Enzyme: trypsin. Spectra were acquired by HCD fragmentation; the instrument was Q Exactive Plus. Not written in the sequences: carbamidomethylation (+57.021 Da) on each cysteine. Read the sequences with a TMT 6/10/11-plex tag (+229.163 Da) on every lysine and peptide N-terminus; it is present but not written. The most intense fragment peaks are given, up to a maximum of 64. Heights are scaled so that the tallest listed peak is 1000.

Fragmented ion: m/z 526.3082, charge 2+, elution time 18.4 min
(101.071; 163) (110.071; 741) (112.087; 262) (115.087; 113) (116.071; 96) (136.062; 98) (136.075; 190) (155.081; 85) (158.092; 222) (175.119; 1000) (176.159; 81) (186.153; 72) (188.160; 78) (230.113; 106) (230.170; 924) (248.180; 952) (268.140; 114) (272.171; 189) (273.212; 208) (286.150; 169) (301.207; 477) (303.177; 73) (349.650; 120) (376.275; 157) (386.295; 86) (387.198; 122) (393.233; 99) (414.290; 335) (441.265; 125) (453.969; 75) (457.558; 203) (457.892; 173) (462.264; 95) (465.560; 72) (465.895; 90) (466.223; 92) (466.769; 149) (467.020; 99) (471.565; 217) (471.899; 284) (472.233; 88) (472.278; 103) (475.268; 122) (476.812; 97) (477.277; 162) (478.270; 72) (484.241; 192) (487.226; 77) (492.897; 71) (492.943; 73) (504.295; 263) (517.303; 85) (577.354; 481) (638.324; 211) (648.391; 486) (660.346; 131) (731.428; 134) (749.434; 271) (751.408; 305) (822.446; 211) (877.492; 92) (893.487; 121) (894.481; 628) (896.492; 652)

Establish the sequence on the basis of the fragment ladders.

In neutral form, the 2+ precursor at m/z 526.3082 has a mass of 1050.602 Da.

The y ions, taken from the C-terminus, build up from water plus a proton (19.018):
y1 175.119: +156.101 = R
y2 303.177: +128.058 = Q
y 638.324: +335.147 = residues left unassigned
y 751.408: +113.084 = L/I
Mass difference, last y ion to MH+: 300.20 = A with the terminal +229.16

b series from the N-terminal end, starting value H+ (1.007):
b1 301.207: +300.200 = A with the terminal +229.16
b2 414.290: +113.083 = L/I
b3 577.354: +163.064 = Y
b4 648.391: +71.037 = A
b5 749.434: +101.043 = T
b6 877.492: +128.058 = Q
Final b -> MH+ less water: 156.11 = R

The matched sequence, AIYATQR, has a theoretical mass of 1050.602 Da. Telling L from I takes more than these masses.

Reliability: 0.99
Identified fragments: 101.071 = imm. Q; 112.087 = imm. R-NH3; 136.075 = imm. Y; 158.092 = y1-NH3; 175.119 = y1; 230.170 = intact tag; 273.212 = a1; 286.150 = y2-NH3; 301.207 = b1; 303.177 = y2; 386.295 = a2; 387.198 = y3-NH3; 414.290 = b2; 517.303 = precursor-H2O++; 577.354 = b3; 638.324 = y5; 648.391 = b4; 731.428 = b5-H2O; 749.434 = b5; 751.408 = y6; 877.492 = b6